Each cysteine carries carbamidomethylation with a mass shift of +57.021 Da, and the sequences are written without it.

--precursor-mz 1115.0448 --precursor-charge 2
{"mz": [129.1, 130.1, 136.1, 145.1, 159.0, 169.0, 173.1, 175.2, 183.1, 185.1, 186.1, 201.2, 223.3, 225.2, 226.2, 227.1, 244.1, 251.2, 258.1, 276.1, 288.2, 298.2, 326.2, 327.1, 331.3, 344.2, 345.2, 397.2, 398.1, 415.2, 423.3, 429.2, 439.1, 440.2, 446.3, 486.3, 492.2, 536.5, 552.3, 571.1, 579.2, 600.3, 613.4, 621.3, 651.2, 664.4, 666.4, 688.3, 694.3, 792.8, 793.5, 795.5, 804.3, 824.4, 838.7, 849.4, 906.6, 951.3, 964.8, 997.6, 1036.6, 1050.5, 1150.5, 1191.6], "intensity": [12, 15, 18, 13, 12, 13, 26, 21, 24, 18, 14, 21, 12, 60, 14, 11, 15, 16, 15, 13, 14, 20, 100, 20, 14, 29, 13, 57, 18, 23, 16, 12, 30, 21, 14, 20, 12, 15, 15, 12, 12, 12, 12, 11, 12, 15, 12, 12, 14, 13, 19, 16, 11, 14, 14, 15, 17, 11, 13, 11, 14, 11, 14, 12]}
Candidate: WDHIQDVGDISQFELDAIK
Estimated confidence: 90%
Close rivals: n/a
PTMs: none | Formula: C100H149N25O33 | Precursor error: +0.0 ppm | Share of listed intensity explained: 14% | Bonds covered: 8 of 18 | Taxon: Mycolicibacterium smegmatis
Fragment ions: 331.3: y3 | 446.3: y4 | 688.3: y6 | 1050.5: y9 | 439.1: b3 | 552.3: b4 | 795.5: b6 | 951.3: b8 | 129.1: y1-H2O | 130.1: y1-NH3 | 429.2: y4-NH3

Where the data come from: Sample organism: Mycolicibacterium smegmatis. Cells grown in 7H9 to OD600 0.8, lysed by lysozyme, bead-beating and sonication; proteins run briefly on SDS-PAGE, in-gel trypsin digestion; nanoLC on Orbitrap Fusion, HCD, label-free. Experimental condition: material: whole cells; medium: Middlebrook 7H9; time: mid-exponential phase (OD600 0.8); genotype: wild type. Proteins were cut into peptides with trypsin. Instrument used: Orbitrap Fusion. MS2 resolution: low (0.5 m/z tolerance).